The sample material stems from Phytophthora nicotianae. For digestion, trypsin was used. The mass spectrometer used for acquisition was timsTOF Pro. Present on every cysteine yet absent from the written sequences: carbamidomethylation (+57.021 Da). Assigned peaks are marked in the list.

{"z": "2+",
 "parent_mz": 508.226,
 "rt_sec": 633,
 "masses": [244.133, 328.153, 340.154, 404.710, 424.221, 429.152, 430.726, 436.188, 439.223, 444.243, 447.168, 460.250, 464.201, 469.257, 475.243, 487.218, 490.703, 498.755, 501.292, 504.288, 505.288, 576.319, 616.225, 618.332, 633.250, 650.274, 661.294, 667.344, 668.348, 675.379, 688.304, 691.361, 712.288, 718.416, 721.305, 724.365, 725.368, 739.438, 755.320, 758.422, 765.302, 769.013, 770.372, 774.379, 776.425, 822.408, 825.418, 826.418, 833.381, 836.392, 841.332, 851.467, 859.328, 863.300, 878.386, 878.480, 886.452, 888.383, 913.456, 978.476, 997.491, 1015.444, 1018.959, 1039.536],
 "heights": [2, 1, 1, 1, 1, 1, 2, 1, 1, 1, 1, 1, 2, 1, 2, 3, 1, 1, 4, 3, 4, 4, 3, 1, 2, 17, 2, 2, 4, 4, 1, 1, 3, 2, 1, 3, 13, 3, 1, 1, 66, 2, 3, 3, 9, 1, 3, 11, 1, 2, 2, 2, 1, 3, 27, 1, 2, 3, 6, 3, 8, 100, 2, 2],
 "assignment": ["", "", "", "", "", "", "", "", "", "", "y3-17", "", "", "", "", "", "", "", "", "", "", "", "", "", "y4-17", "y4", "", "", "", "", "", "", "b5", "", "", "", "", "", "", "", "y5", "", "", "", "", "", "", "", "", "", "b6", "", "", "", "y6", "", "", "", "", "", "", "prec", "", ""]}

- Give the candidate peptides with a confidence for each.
  HLDWCER
How sure: 99%